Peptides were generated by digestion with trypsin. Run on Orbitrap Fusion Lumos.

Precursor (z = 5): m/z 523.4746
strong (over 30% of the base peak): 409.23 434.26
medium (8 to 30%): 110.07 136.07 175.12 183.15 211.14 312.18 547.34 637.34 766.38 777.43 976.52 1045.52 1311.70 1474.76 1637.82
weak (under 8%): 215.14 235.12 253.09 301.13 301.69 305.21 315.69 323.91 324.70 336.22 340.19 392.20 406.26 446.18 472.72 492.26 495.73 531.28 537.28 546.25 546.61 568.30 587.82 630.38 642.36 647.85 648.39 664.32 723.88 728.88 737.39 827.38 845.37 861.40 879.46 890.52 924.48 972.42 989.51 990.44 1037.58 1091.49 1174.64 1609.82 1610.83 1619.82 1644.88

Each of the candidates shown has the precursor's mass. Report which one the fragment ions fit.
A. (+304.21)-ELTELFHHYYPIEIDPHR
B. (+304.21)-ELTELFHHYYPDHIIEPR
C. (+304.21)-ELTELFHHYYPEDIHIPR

The peptide is (+304.21)-ELTELFHHYYPIEIDPHR (A).

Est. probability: 0.99
Interpreted peaks:
m/z 409.23: y3+
m/z 434.26: b1+
m/z 547.34: b2+
m/z 766.38: y6+
m/z 136.07: immonium Y
m/z 1637.82: b10+
m/z 183.15: int. PI-CO
m/z 976.52: y8+
m/z 312.18: y2+
m/z 1474.76: b9+
m/z 175.12: y1+
m/z 1311.70: b8+
m/z 637.34: y5+
m/z 777.43: b4+
m/z 110.07: immonium H
m/z 211.14: int. PI
m/z 340.19: int. PIE
m/z 1610.83: a10+ iso1
m/z 630.38: b3-H2O+
m/z 879.46: y7+
m/z 406.26: a1+
m/z 1619.82: b10-H2O+
m/z 568.30: int. PIEID
m/z 648.39: b3+
m/z 1609.82: a10+
m/z 1037.58: b6+
m/z 215.14: int. LT
m/z 1174.64: b7+
m/z 305.21: cleaved tag
m/z 492.26: b9+++
m/z 587.82: b7++
m/z 235.12: int. PH
m/z 546.61: b10+++
m/z 890.52: b5+
m/z 301.13: int. HY
m/z 728.88: b9-H2O++
m/z 924.48: b12++
m/z 392.20: y3-NH3+